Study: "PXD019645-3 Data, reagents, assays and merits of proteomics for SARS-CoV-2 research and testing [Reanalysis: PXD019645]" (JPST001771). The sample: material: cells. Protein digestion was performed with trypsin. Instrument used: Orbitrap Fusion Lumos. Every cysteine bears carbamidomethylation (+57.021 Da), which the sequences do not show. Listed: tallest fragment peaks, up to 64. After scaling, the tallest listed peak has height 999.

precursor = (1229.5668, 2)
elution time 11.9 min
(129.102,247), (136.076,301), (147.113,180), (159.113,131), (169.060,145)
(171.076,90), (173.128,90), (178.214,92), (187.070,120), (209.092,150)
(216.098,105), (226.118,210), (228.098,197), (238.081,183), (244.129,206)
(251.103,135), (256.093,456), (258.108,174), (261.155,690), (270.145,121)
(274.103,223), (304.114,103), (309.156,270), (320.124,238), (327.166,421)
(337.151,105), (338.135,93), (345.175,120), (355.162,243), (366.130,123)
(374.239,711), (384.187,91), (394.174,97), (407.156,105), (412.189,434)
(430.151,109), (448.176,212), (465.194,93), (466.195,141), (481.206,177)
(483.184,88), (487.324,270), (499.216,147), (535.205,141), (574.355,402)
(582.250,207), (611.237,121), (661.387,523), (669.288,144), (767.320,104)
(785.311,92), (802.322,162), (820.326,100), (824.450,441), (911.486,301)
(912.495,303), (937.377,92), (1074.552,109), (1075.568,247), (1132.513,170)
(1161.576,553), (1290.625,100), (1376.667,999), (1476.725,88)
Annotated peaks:
y(1): 147.113
y(2): 261.155
y(3): 374.239
y(4): 487.324
y(5): 574.355
y(6): 661.387
y(7): 824.450
y(8): 911.486
y(9): 1074.552
y(10): 1161.576
y(12): 1376.667
b(2): 187.070
b(3): 274.103
b(9): 820.326
y(1)-H2O: 129.102
y(2)-NH3: 244.129
b(2)-H2O: 169.060
b(3)-H2O: 256.093
b(4)-H2O: 355.162
b(6)-H2O: 499.216
b(9)-H2O: 802.322
int. SQ: 216.098
int. SY: 251.103
int. TSD: 304.114
int. SYS-H2O: 320.124
int. SYS: 338.135
int. VGST: 345.175
int. SDY: 366.130
int. SDYV: 465.194
int. SQSY: 466.195
immonium Y: 136.076
y(8) iso1: 912.495
What it could be:
- EGSVGSTSDYVSQSYSYSSILNK | high
Formula: C105H160N26O42; Monoisotopic mass: 2457.1183 Da; Error: +0.3 ppm; Residues the ladder does not order: E1-G2, V4-D9, Y10-V11, S12-Q13